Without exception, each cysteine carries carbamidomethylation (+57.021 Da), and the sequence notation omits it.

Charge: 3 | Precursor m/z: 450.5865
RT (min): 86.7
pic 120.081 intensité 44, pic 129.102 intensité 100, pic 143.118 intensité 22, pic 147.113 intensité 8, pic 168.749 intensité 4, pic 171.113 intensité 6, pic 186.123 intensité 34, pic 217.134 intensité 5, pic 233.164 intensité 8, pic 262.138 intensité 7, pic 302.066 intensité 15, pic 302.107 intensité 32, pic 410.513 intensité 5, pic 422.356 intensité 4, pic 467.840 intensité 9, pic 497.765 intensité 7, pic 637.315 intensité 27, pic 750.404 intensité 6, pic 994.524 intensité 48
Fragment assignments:
120.081,Imm-F
129.102,y1-H2O
143.118,a2
147.113,y1
171.113,b2
186.123,int. GK
262.138,y2
497.765,y8^2
637.315,y5
750.404,y6
994.524,y8
ID: VAGKPFLDFIDK (high, 99%)
Modifications: none
Elemental formula: C65H100N14O17
Calculated monoisotopic mass: 1348.7391 Da
Share of listed intensity explained: 79%
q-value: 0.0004
Protein match: Malolactic enzyme (BSQ49_00010, A0A3S6QLT8)
Residues: 207-218
Measured neutral mass: 1348.738 Da

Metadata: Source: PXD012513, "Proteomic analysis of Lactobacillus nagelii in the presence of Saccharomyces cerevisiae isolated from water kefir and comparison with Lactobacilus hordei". Experimental condition: organism: Liquorilactobacillus hordei; strain: TMW 1.1822; material: whole culture cells; treatment: none (single culture); time: 10 hour; medium: water kefir medium. Peptides were produced with trypsin as the protease. Fragmentation: HCD; instrument: Q Exactive HF.